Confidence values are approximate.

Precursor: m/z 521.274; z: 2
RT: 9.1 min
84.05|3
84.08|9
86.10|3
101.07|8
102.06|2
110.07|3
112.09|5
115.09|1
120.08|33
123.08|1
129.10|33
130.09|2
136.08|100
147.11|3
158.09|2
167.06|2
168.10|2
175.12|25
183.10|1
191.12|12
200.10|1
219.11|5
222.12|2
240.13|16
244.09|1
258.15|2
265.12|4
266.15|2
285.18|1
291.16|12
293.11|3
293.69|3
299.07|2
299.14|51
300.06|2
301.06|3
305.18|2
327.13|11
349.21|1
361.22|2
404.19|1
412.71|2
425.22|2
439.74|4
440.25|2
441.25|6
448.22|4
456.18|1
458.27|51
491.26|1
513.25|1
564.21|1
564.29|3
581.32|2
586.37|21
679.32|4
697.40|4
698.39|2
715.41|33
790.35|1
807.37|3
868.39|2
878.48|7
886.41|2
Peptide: YYEKPSVR
Conf.: confident
Could also be: none
Modified residues: none
Formula: C48H72N12O14
Monoisotopic mass: 1040.5291 Da
Share of listed intensity explained: 68%
Source protein: Small ribosomal subunit protein bS21 (rpsU, A0A0K2GJ41)
Species: Nitrospira moscoviensis
Measured neutral mass: 1040.533 Da
Residues the ladder does not order: S6-V7
Annotated peaks: 136.08 = imm Y; 458.27 = y4; 299.14 = a2; 715.41 = y6; 175.12 = y1; 586.37 = y5; 240.13 = int. EK-H2O; 327.13 = b2; 84.08 = imm K-NH3; 878.48 = y7; 441.25 = y4-NH3; 112.09 = imm R-NH3; 439.74 = y7++; 265.12 = int. YE-CO; 697.40 = y6-H2O; 293.11 = int. YE; 84.05 = imm E-H2O; 293.69 = y5++; 361.22 = y3; 698.39 = y6-NH3; 258.15 = int. EK; 158.09 = y1-NH3; 102.06 = imm E; 285.18 = y5-NH3++; 349.21 = y6-H2O++; 456.18 = b3

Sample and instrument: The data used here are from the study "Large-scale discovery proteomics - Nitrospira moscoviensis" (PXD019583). This sample is of Nitrospira moscoviensis origin. Deep discovery proteomics of the nitrite-oxidizing bacterium Nitrospira moscoviensis grown on nitrite in a membrane bioreactor, to confirm expression of a genome-scale metabolic model. A soluble/whole-cell protein digest was split into 8 high pH reversed-phase fractions, and a membrane protein fraction was digested with five protease schemes; each was injected in duplicate. Experimental condition: strain: M-1; genome: NZ_CP011801.1; material: cells; medium: NOB mineral salts medium with nitrite; setting: membrane bioreactor, steady state; extract: membrane protein fraction (DDM solubilised). Enzymatic digestion was performed using trypsin. Run on Q Exactive.